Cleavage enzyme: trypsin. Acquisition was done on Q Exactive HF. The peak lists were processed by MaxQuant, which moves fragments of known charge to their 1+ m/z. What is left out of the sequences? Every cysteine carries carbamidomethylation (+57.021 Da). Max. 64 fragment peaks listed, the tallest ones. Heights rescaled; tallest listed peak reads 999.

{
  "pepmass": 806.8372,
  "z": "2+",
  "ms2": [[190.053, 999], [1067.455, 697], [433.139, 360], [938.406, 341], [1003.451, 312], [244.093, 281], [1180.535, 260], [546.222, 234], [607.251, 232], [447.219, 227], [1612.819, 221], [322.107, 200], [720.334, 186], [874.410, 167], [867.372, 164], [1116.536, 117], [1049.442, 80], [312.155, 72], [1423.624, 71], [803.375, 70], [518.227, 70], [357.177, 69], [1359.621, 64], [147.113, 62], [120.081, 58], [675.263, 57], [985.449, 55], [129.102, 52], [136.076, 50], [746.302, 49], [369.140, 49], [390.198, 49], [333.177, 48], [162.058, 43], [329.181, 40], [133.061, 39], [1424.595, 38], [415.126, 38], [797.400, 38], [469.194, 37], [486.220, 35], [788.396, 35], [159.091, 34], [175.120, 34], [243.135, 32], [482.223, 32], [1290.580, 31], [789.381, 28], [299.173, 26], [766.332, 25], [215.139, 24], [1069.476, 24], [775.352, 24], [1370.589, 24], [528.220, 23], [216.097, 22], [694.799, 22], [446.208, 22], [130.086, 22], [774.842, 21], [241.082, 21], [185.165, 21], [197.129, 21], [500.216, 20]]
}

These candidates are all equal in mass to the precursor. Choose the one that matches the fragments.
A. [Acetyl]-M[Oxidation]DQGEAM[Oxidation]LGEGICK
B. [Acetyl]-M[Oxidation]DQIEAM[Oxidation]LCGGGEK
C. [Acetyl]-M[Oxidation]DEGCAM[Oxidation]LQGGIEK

Candidate B.

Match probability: 99%
Fragment matches:
129.102 y1-H2O+
130.086 y1-NH3+
147.113 y1+
162.058 a1+
190.053 b1+
215.139 int(IE-CO)
216.097 int(DQ-CO)
241.082 b2-CH4SO+
243.135 int(IE)
244.093 int(DQ)
333.177 y3+
357.177 int(DQI)
369.140 b3-CH4SO+
390.198 y4+
415.126 b3-H2O+
433.139 b3+
447.219 y5+
482.223 b4-CH4SO+
486.220 int(DQIE)
518.227 a4+
546.222 b4+
607.251 y6+
675.263 b5+
720.334 y7+
746.302 b6+
774.842 prec-CH4SO++
803.375 y8-CH4SO+
867.372 y8+
874.410 y9-CH4SO+
938.406 y9+
1003.451 y10-CH4SO+
1049.442 y10-H2O+
1067.455 y10+
1116.536 y11-CH4SO+
1180.535 y11+
1290.580 y12-H2O+
1359.621 y13-CH4SO+
1423.624 y13+